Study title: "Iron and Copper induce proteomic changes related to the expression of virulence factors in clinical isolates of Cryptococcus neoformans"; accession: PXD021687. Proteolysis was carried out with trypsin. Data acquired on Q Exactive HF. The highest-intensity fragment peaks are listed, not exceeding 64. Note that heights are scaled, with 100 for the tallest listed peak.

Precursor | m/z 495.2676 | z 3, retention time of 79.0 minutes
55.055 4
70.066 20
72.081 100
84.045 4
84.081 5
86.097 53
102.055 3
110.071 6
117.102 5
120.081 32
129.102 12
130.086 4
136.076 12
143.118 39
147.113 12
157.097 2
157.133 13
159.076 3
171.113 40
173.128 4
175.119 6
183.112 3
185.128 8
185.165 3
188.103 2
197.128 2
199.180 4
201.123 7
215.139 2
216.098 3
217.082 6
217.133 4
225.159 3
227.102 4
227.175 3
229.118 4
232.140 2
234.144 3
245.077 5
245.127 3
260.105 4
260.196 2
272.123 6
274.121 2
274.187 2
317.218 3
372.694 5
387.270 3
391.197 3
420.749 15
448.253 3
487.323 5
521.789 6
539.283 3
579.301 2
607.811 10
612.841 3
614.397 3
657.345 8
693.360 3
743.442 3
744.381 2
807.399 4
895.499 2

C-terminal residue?
K = lysine.

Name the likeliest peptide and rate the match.
VAVGDFDGHVGLGIK (prob. 99%)

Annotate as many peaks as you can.
72.081  imm. V
84.081  imm. K-NH3
86.097  imm. L/I
110.071  imm. H
120.081  imm. F
129.102  y1-H2O
130.086  y1-NH3
143.118  a2
147.113  y1
157.097  int VG
171.113  b2
260.196  y2
272.123  int VGD
317.218  y3
448.253  y9 2+
487.323  y5
521.789  y10 2+
579.301  y11 2+
607.811  y12 2+
657.345  y13 2+
895.499  y9

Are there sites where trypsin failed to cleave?
No, none.

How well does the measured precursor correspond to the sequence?
Compared with the calculated m/z (495.2683), the error amounts to -1.4 ppm.